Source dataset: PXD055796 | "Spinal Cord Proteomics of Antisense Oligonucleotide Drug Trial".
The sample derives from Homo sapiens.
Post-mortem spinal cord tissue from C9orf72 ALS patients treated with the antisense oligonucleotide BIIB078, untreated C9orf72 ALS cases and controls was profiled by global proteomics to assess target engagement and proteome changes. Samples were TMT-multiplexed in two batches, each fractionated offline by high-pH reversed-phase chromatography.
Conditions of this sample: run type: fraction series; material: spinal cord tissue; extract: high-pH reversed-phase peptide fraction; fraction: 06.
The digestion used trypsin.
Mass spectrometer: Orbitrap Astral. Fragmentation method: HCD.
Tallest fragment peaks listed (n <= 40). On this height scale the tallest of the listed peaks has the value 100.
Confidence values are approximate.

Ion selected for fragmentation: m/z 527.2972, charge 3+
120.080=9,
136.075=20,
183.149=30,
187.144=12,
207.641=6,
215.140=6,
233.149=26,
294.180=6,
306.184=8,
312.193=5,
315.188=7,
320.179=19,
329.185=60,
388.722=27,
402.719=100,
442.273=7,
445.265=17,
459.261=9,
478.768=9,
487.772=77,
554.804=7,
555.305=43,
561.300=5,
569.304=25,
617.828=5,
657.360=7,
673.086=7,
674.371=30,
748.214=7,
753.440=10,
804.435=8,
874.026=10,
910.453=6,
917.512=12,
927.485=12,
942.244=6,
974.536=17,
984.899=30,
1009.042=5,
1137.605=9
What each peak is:
233.15  y2
442.27  b1
657.36  b3
329.19  b3 2+
804.44  b4
402.72  b4 2+
917.51  b5
459.26  b5 2+
974.54  b6
487.77  b6 2+
1137.61  b7
569.30  b7 2+
617.83  b8 2+
674.37  b9 2+
215.14  y2-H2O
320.18  b3-H2O 2+
478.77  b6-H2O 2+
294.18  PIT-H2O internal
312.19  PIT internal
120.08  F immonium
136.08  Y immonium
Top hit: [TMTpro]-HSQFIGYPITL
Certainty: 65%
Also possible: [TMTpro]-HSQFLGYPITL 35%
The sequence fits with Ile and with Leu.
Measured neutral mass: 1578.870 Da